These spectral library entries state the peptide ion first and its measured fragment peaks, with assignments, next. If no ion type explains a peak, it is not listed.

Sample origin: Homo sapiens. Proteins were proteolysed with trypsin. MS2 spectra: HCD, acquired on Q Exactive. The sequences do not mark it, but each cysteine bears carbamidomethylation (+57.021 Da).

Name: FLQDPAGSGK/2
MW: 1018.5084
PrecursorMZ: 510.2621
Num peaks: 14
101.07 18 imm. Q
120.08 100 imm. F
129.10 55 y1-H2O
130.09 5 y1-NH3
147.11 17 y1
169.10 4 int. PA
204.13 9 y2
233.16 37 a2
313.15 5 int. PAGS
348.19 16 y4
419.23 5 y5
498.26 4 y6-H2O
516.28 33 y6
631.30 4 y7
Est. probability: 99%